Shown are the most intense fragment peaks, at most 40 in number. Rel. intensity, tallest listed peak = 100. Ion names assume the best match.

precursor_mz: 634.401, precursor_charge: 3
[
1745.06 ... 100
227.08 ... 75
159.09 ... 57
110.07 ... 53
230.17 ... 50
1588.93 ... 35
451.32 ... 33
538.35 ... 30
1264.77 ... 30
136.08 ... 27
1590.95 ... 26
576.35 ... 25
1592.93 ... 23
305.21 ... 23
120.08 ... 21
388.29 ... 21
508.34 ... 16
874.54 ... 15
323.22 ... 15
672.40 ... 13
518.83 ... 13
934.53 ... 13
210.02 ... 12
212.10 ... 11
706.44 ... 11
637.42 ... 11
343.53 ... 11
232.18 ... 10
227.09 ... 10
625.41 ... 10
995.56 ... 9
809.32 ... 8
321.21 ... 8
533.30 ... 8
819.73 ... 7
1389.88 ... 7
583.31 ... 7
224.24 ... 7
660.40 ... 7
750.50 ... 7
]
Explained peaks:
- 451.32: y1 +K[+304.2071]
- 538.35: y2 +S
- 637.42: y3 +V
- 750.50: y4 +L
- 518.83: b4^2+
- 576.35: b5^2+ +D
- 1264.77: b6 +L
- 305.21: tag ion
What it could be:
1. [+304.2071]-AK[+304.2071]LDDLVSK[+304.2071] 99%
Modified residues: a TMTpro tag on the N-terminus, a TMTpro tag on K2 and a TMTpro tag on K9
Molecular formula: C67[13C]21H152N14[15N]6O24
Calculated mass: 1900.1815 Da
Intensity explained: 20%
Neutral mass: 1900.181 Da
Order not shown by the fragments: A1-D4

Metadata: The protease used was trypsin. Measured on Orbitrap Exploris 480. Peaks come from MaxQuant's processed lists, in which most multiply charged fragments are given as 1+.